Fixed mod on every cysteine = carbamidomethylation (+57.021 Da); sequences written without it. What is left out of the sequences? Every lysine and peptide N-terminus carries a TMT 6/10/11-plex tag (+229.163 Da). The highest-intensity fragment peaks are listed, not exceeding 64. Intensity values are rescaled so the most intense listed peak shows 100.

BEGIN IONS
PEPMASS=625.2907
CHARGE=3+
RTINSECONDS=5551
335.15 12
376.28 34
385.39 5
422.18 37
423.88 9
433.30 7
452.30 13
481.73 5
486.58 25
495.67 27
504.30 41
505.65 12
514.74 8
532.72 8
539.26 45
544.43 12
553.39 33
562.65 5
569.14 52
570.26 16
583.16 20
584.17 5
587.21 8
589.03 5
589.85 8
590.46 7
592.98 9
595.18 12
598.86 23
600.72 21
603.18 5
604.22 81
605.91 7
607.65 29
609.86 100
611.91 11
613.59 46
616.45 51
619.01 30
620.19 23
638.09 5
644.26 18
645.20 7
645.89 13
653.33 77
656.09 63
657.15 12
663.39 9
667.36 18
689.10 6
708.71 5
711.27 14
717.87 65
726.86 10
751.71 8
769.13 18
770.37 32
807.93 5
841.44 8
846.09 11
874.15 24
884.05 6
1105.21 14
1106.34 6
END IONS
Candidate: FGADPEGSDLSFSCR
Probability correct: 99%
Modifications: only the fixed ones
Chemical formula: C77[13C]4H121N20[15N]O28S
Precursor error: -0.7 ppm
Bond coverage: 8 of 14
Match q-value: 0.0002
From protein: Calcium/calmodulin-dependent protein kinase II inhibitor 2 (Camk2n2, Q78WH7)
Position in protein: 15-29
Protein's organism: Mus musculus
Annotated peaks:
- 335.15: y(2)
- 422.18: y(3)
- 452.30: b(7)^2+
- 486.58: y(8)^2+ or b(8)-H2O^2+
- 495.67: b(8)^2+
- 514.74: y(9)^2+
- 544.43: b(9)-H2O^2+
- 553.39: b(9)^2+
- 569.14: y(4)
- 570.26: y(4) 13C
- 600.72: b(10)-H2O^2+
- 609.86: b(10)^2+
- 638.09: y(5)-H2O
- 644.26: b(11)-H2O^2+
- 653.33: b(11)^2+
- 656.09: y(5)
- 657.15: y(5) 13C
- 717.87: b(12)-H2O^2+
- 726.86: b(12)^2+
- 769.13: y(6)
- 770.37: b(13)^2+
- 841.44: b(14)-H2O^2+
- 1105.21: b(9)
- 1106.34: b(9) 13C

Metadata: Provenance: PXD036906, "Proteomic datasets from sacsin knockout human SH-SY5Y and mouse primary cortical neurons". The specimen is from Mus musculus. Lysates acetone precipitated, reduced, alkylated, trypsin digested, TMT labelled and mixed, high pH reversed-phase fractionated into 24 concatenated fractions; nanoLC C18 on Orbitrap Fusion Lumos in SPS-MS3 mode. Cleavage enzyme: trypsin. Which fragmentation method? CID. Fragments were measured at unit resolution, so match them within 0.5 m/z.